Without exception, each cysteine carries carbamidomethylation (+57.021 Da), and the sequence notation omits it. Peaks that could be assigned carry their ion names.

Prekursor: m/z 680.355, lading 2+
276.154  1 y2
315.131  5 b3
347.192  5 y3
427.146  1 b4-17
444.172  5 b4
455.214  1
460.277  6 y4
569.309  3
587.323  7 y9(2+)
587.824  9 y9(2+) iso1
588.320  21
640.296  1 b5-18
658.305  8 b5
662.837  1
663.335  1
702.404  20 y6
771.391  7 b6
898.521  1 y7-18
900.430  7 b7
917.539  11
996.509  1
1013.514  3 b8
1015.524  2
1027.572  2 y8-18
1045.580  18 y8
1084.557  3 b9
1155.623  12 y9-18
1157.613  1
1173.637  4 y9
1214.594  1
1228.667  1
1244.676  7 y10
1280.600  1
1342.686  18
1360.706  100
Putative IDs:
1) DAQEK(+86.04)LELAEK (strong)
Chemical formula: C58H98N14O23 | Calculated mass: 1358.6929 Da | Cleavages seen: 9 of 10 | Precursor neutral mass: 1358.695 Da

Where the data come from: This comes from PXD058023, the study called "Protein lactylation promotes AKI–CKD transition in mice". Sample species: Mus musculus. The sample: material: kidney. The proteins had been digested by trypsin. The experiment used timsTOF Pro as its mass spectrometer. Where isotope peaks gave a fragment's charge, it was converted to its singly charged m/z.